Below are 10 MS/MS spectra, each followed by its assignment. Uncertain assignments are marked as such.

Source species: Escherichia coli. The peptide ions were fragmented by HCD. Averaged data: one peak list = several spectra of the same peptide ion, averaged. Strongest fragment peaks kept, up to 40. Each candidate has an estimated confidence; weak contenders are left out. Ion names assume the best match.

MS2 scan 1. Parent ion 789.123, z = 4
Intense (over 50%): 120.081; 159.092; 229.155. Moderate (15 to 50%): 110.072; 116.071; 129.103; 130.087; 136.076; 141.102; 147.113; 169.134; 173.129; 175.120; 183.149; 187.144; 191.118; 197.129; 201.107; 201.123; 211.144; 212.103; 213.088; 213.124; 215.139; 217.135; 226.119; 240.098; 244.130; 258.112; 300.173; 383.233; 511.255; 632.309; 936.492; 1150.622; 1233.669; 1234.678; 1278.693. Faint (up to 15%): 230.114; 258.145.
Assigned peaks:
ion	m/z
y1	147.11
y5	632.31
b2	240.10
b5	511.26
y1-H2O	129.10
y1-NH3	130.09
y2-NH3	258.15
a2	212.10
H immonium	110.07
Best candidate: E[Glu->pyro-Glu]QLSALM[Oxidation]DGETLDSELLNELAHNPEMQK
Confidence: 60%

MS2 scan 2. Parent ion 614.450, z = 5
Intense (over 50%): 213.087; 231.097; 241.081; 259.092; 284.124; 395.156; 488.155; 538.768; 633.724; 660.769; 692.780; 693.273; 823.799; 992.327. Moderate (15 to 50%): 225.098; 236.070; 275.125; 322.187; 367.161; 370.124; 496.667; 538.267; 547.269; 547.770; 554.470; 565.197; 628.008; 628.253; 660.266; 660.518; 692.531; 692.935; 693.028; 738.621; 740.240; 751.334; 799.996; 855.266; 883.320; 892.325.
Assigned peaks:
ion	m/z
y2	236.07
y4	488.16
y6	740.24
y7	855.27
y8	992.33
y8²⁺	496.67
y9²⁺	565.20
y10²⁺	633.72
y14²⁺	823.80
y15²⁺	892.33
y18³⁺	692.94
y19³⁺	738.62
y21³⁺	800.00
b3	284.12
y15-H2O²⁺	883.32
b4-H2O	395.16
internal TE-H2O	213.09
internal TE	231.10
internal EE-H2O	241.08
internal EE	259.09
internal HH	275.13
internal LAH	322.19
y18³⁺+i	693.27
Best candidate: E[Glu->pyro-Glu]ATEEELAHGHVHGAHDHHHDHDHDGC[Carbamidomethyl]
Confidence: 99%
Chemical formula: C125H170N46O45S; Theoretical neutral mass: 3067.2149 Da; Bond coverage: 13 of 26

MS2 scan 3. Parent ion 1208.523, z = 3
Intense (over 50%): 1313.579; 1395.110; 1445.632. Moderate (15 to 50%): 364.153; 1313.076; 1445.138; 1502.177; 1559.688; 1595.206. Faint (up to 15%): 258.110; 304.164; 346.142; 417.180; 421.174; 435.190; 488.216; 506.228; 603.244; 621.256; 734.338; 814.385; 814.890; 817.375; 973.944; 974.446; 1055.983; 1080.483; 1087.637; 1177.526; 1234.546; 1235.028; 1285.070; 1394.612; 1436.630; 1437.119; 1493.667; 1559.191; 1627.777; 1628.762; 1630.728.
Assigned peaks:
ion	m/z
y2	304.16
y9	1080.48
y13	1627.78
y13²⁺	814.39
y16²⁺	973.94
y19²⁺	1177.53
y20²⁺	1234.55
y21²⁺	1285.07
y22²⁺	1313.58
y24²⁺	1445.63
y25²⁺	1502.18
y26²⁺	1559.69
y27²⁺	1595.21
y28²⁺	1630.73
b3	364.15
b4	435.19
b5	506.23
b6	621.26
b7	734.34
b24²⁺	1395.11
y24-H2O²⁺	1436.63
y24-NH3²⁺	1437.12
y25-NH3²⁺	1493.67
b3-H2O	346.14
b4-H2O	417.18
b5-H2O	488.22
b6-H2O	603.24
b8-H2O	817.38
internal AAD	258.11
internal YAAD	421.17
y13²⁺+i	814.89
y16²⁺+i	974.45
y20²⁺+i	1235.03
y13+i	1628.76
Best candidate: EAYAADITYGTNN[Deamidated]EYGFDYLRDNMAFSPEER
Confidence: 55%
Other contenders: EAYAADITYGTNNEYGFDYLRDN[Deamidated]MAFSPEER (confidence 20%); EAYAADITYGTN[Deamidated]NEYGFDYLRDNMAFSPEER (confidence 15%)
Localization is not certain.

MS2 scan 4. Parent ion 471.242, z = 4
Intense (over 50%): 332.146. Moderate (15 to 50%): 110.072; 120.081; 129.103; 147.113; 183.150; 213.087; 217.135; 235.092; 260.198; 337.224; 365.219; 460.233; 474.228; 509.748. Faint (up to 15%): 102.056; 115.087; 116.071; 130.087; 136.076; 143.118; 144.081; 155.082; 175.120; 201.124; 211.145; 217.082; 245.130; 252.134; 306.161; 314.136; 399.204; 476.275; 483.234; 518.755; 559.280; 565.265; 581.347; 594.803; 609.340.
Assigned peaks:
ion	m/z
y1	147.11
y2	260.20
y4	476.28
b7²⁺	483.23
b8²⁺	518.76
y1-H2O	129.10
y1-NH3	130.09
b7-H2O²⁺	474.23
b8-H2O²⁺	509.75
b9-H2O²⁺	559.28
b10-H2O²⁺	594.80
a1	102.06
a2	217.08
H immonium	110.07
Best candidate: EDQRLWHAVAEATDLK
Confidence: 90%
Chemical formula: C82H128N24O27; Theoretical neutral mass: 1880.9381 Da; Bond coverage: 5 of 15

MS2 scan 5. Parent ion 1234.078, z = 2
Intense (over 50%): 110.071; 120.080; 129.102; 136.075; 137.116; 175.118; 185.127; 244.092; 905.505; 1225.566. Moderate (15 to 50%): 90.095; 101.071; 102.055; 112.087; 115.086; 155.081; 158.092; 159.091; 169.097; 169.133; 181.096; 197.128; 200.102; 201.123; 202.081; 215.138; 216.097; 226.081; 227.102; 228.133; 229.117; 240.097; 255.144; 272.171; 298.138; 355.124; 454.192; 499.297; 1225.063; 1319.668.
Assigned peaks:
ion	m/z
y1	175.12
y2	272.17
y4	499.30
b2	244.09
y1-NH3	158.09
y2-NH3	255.14
b2-H2O	226.08
b3-H2O	355.12
a1	102.06
a2	216.10
p-H2O²⁺	1225.06
p-NH3²⁺	1225.57
Q immonium	101.07
R-NH3 immonium	112.09
Y immonium	136.08
Best candidate: ENEQQYIREAEAYTNEVQPR
Confidence: 60%

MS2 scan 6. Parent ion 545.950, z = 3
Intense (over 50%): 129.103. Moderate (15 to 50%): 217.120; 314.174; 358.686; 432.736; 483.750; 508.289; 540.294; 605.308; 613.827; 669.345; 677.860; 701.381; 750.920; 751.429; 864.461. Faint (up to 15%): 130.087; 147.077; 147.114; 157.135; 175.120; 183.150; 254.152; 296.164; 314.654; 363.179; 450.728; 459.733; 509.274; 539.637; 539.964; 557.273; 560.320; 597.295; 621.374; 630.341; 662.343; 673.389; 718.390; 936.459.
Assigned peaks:
ion	m/z
y1	175.12
y8²⁺	483.75
y9²⁺	540.29
y10²⁺	613.83
y11²⁺	677.86
b5	557.27
y10-NH3²⁺	605.31
y11-NH3²⁺	669.35
y12-H2O²⁺	718.39
a3	254.15
Best candidate: E[Glu->pyro-Glu]AVQFLTGEHRNPR
Confidence: 90%
Chemical formula: C71H110N24O21; Theoretical neutral mass: 1634.8277 Da; Bond coverage: 5 of 13

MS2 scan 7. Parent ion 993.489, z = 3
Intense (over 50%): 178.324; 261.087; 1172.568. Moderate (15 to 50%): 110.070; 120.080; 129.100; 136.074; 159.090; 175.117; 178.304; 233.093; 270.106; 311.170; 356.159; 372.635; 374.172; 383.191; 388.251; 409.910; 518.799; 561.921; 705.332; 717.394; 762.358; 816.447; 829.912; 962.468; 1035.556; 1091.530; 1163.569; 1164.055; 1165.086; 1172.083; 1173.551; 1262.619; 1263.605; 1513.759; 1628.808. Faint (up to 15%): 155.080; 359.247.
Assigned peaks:
ion	m/z
y1	175.12
y6	717.39
y9	1091.53
y11	1263.61
y13	1513.76
y21²⁺	1172.08
b2	261.09
b3	374.17
y21-NH3²⁺	1163.57
b3-H2O	356.16
a2	233.09
internal PGD	270.11
internal PGDL	383.19
H immonium	110.07
F immonium	120.08
Y immonium	136.07
y21-NH3²⁺+i	1164.06
y21²⁺+i	1172.57
Best candidate: EMIYVPGDLFSVNHLTAQN[Deamidated]MPNLFAR
Confidence: 45%
Other contenders: EMIYVPGDLFSVN[Deamidated]HLTAQNMPNLFAR (confidence 40%); EMIYVPGDLFSVNHLTAQ[Deamidated]NMPNLFAR (confidence 5%)
Localization is not certain.

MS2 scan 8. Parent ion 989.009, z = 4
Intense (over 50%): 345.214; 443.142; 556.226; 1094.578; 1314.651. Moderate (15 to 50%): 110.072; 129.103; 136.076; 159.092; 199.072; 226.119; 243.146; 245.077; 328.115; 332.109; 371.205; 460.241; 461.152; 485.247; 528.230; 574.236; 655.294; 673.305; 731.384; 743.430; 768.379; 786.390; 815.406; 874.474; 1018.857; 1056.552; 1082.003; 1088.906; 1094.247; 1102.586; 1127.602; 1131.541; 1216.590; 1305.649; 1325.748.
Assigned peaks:
ion	m/z
y3	371.21
y4	485.25
y6	731.38
y14²⁺	815.41
y19²⁺	1082.00
y20²⁺	1131.54
y22²⁺	1216.59
y24²⁺	1314.65
y28³⁺	1018.86
y29³⁺	1056.55
y30³⁺	1094.25
b4	461.15
b5	574.24
b6	673.31
b7	786.39
y1-H2O	129.10
y24-H2O²⁺	1305.65
b2-H2O	199.07
b3-H2O	328.12
b4-H2O	443.14
b5-H2O	556.23
b6-H2O	655.29
b7-H2O	768.38
internal NK	243.15
internal ED	245.08
internal SED	332.11
H immonium	110.07
y30³⁺+i	1094.58
Best candidate: ESEDLVLIALNKPVGIVSTTEDGERDNIVDFVNHSK
Confidence: 90%
Chemical formula: C171H278N46O61; Theoretical neutral mass: 3952.0066 Da; Bond coverage: 13 of 35

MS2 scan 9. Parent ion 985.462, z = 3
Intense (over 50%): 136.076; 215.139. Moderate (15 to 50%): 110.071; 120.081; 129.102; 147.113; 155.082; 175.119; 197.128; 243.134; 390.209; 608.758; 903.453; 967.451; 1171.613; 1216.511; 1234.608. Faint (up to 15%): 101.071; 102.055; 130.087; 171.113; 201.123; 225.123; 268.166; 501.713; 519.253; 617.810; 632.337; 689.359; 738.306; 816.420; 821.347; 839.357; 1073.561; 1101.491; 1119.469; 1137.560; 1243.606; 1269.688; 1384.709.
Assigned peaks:
ion	m/z
y1	175.12
y4	390.21
y5	519.25
y6	632.34
y9	967.45
y11	1137.56
y12	1234.61
y12²⁺	617.81
b2	243.13
y8-CH4SO	816.42
y9-CH4SO	903.45
y11-CH4SO	1073.56
y13-CH4SO	1269.69
y14-CH4SO	1384.71
b2-H2O	225.12
a1	102.06
a2	215.14
internal PG	155.08
internal GL	171.11
internal VP	197.13
internal LS	201.12
internal PGL	268.17
H immonium	110.07
Y immonium	136.08
Best candidate: EIYPN[Deamidated]GTETHTYVDVPGLSTM[Oxidation]LEGASR
Confidence: 90%
Chemical formula: C127H196N32O47S; Theoretical neutral mass: 2953.3651 Da; Bond coverage: 8 of 26

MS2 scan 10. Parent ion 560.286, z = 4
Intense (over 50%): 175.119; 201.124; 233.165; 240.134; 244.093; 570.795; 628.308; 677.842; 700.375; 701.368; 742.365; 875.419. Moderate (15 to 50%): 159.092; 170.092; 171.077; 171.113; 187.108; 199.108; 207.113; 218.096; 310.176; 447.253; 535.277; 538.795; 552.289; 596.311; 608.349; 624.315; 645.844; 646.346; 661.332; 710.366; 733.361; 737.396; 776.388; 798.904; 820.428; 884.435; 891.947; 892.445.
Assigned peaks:
ion	m/z
y1	175.12
y5	608.35
y6	737.40
y9²⁺	535.28
y10²⁺	570.80
y11²⁺	628.31
y13²⁺	742.37
y14²⁺	798.90
y15²⁺	891.95
y7-CH4SO	820.43
y10-CH4SO²⁺	538.80
y11-CH4SO²⁺	596.31
y13-CH4SO²⁺	710.37
y13-H2O²⁺	733.36
b2-H2O	240.13
b5-H2O	624.32
internal PT-CO	171.11
internal PT	199.11
internal DAG	244.09
W immonium	159.09
y15²⁺+i	892.45
Best candidate: EKPTWLEVDAGKM[Oxidation]EGTFKR
Confidence: 99%
Chemical formula: C99H156N26O31S; Theoretical neutral mass: 2237.1151 Da; Bond coverage: 9 of 18